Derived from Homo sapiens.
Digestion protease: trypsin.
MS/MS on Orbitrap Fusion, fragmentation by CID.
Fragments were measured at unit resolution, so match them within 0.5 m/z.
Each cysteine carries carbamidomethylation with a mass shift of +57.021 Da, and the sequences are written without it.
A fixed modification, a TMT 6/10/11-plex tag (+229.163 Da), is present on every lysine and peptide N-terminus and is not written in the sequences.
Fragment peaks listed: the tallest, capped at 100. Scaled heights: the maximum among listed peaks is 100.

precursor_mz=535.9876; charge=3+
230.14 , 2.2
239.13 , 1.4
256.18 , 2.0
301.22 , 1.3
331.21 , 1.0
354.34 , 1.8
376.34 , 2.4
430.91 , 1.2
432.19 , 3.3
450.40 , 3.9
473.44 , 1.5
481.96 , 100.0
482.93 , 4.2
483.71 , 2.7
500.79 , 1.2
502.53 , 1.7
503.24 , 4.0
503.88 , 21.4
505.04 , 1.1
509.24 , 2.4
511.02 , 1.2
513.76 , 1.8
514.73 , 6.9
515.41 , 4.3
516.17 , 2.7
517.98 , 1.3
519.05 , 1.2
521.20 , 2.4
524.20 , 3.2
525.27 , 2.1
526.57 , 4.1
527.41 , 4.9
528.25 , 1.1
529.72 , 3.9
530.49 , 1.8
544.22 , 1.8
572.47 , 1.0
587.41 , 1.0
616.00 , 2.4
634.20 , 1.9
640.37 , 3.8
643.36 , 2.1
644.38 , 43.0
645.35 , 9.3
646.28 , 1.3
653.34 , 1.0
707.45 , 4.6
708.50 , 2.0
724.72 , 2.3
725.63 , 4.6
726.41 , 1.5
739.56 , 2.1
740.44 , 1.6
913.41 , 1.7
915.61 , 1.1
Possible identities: {"AVEDVRPPHK": 0.99}
Chemical formula: C66[13C]8H122N18[15N]2O19; Monoisotopic mass: 1604.9404 Da; Precursor mass error: +0.3 ppm; Bonds covered: 3 of 9; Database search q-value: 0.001; Protein's organism: Homo sapiens; Residues the ladder does not order: A1-D4, V5-R6, P7-H9
What each peak is:
* 376.34 = y1
* 450.40 = b6++
* 481.96 = y6++
* 616.00 = b9++
* 644.38 = b4
* 645.35 = b4 M+1
* 707.45 = y4
* 708.50 = y4 M+1